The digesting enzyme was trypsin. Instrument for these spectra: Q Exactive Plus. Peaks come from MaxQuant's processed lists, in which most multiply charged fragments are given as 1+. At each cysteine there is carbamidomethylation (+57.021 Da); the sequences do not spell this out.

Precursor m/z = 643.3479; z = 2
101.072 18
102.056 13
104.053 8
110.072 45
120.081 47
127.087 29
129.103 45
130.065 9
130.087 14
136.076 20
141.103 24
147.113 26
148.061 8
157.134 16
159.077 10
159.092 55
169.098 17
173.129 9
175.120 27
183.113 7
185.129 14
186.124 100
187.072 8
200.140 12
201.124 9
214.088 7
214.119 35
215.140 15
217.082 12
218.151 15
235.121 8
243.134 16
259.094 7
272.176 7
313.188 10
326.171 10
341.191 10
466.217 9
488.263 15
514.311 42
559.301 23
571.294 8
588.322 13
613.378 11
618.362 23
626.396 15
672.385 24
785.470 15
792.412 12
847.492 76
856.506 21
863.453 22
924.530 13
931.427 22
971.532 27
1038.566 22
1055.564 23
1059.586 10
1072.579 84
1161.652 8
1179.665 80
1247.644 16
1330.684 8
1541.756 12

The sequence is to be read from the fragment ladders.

At charge 2+, a precursor m/z of 643.3479 gives a neutral mass of 1284.681 Da.

y series from the C-terminal end, starting value H2O + H+ (19.018):
y1 147.113: +128.095 = K
y3 341.191: +194.078 = a mass that would fit G + H
y4 488.263: +147.072 = F
y5 559.301: +71.038 = A
y6 672.385: +113.084 = L/I
y7 785.470: +113.085 = L/I
y8 856.506: +71.036 = A
y9 971.532: +115.026 = D
y10 1072.579: +101.047 = T
The last y ion falls 213.11 short of MH+, which corresponds to a mass that would fit G + R, or N + V

Partial sequence: [213.11]TDALLAF[194.078]K. L is written for L/I.

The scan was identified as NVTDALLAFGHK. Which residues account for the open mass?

- NV: calculated 213.111, observed 213.11
- GH: calculated 194.080, observed 194.078
Whole peptide: calculated 1284.683 Da, measured 1284.681.

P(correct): 99%
Fragment matches:
imm(H): 110.072
imm(F): 120.081
y1-H2O: 129.103
y1-NH3: 130.087
y1: 147.113
a2: 186.124
b2: 214.119
y3: 341.191
y4: 488.263
y5: 559.301
y6: 672.385
y7: 785.470
y8: 856.506
y9: 971.532
y10-NH3: 1055.564
y10: 1072.579